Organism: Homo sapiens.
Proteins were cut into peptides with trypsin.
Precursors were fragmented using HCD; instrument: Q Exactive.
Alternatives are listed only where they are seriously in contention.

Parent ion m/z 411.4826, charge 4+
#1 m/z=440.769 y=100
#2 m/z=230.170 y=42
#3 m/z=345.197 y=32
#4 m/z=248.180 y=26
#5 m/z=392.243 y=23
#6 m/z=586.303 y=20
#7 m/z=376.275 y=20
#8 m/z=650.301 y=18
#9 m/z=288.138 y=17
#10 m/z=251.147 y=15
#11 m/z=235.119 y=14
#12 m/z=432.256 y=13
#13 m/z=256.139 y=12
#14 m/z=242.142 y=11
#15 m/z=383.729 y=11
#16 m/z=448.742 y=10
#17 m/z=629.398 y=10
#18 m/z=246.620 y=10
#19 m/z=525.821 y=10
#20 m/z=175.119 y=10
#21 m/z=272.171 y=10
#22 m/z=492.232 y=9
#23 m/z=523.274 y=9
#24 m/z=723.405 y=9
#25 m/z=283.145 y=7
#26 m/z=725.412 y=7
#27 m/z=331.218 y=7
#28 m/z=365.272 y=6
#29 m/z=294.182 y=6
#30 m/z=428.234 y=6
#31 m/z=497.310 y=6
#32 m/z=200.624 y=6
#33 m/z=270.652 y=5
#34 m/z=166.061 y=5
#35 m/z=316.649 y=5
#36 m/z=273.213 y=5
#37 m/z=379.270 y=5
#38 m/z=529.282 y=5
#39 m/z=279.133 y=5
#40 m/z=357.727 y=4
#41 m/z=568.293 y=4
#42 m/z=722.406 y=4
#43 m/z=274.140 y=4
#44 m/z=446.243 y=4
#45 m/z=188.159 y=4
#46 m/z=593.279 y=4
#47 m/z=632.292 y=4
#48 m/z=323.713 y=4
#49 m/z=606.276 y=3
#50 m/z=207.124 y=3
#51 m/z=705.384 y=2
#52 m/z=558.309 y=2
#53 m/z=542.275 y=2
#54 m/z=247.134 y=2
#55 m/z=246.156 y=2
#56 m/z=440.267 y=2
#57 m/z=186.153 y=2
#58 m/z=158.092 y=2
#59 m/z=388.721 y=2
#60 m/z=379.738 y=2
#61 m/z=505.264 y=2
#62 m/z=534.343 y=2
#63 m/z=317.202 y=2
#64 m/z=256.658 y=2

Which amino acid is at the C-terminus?
Residue: lysine (K).

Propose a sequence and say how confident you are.
[TMT6plex]-DM[Oxidation]TGLPHNRK[TMT6plex] (confidence 99%)

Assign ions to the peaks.
internal PH-CO (207.124), whole tag (230.170), internal PH (235.119), y5+++ (294.182), a1 (317.202), y3++ (323.713), b1 (345.197), y1 (376.275), y4-NH3++ (383.729), y4++ (392.243), b2-CH4SO (428.234), y5-NH3++ (432.256), y5++ (440.769), b2 (492.232), y6++ (497.310), internal PHNR (505.264), y7++ (525.821), b3-CH4SO (529.282), b4-CH4SO (586.303), b3 (593.279), y3-NH3 (629.398), b4-H2O (632.292), b4 (650.301)

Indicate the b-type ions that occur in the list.
b1, b2, b3 and b4.

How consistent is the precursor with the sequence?
That is an error of -0.8 ppm, since the calculated m/z is 411.4829.

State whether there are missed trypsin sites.
Missed cleavage count: 1; located after R9.